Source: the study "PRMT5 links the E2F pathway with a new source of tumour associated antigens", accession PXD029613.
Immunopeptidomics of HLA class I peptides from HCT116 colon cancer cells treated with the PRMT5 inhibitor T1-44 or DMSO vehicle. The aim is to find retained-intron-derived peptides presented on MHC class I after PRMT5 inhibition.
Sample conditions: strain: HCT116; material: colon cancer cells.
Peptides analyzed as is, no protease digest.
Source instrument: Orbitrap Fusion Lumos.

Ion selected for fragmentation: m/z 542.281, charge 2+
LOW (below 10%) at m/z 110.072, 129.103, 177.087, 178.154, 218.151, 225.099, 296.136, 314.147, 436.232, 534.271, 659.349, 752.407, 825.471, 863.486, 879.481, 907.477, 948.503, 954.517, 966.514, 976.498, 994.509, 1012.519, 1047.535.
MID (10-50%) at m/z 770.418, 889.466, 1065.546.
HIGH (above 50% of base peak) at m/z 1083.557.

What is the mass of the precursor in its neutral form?
1082.547 Da, obtained as 2 × (m/z − 1.00728).

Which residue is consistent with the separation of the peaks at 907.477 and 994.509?
The observed gap, 87.032, agrees with the residue mass of serine (S), 87.032.

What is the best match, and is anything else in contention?
  EELRNKHSA | 0.99

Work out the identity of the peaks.
1083.557	parent
889.466	b7-18
770.418	b6
907.477	b7
994.509	b8
825.471	y7
314.147	y3
976.498	b8-18
966.514	a8
879.481	a7
110.072	Imm-H
954.517	y8
752.407	b6-18
296.136	y3-18
177.087	y2

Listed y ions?
y2, y3, y7 and y8.